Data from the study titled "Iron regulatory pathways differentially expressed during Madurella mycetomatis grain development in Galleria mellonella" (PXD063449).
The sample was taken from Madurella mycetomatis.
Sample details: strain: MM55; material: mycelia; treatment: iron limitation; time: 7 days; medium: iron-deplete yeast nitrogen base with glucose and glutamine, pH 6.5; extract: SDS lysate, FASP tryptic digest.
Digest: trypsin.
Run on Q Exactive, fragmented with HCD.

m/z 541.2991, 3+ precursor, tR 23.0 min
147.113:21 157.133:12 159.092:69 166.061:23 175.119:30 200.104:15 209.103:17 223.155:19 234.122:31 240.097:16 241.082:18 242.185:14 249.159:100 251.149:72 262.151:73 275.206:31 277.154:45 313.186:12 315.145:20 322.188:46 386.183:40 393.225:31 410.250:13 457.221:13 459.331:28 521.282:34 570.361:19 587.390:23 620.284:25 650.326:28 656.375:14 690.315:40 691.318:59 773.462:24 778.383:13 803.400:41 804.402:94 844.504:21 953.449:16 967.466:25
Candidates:
1) LHAAQEQAWQALKK (confidence 99%)
Modified residues: none
Elemental formula: C73H116N22O20
Precursor error: +1.1 ppm
Bond coverage: 11 of 13
Source protein: Nuclear segregation protein BFR1 (MMYC01_200997, A0A175WF23)
Position in protein: 228-241
Species: Madurella mycetomatis
Ion assignments:
147.113 → y1
159.092 → W immonium
223.155 → a2
251.149 → b2
275.206 → y2
313.186 → QAL internal
322.188 → b3
386.183 → QAW internal
393.225 → b4
457.221 → AWQA internal
459.331 → y4
521.282 → b5
570.361 → y5-NH3
587.390 → y5
650.326 → b6
773.462 → y6
778.383 → b7
844.504 → y7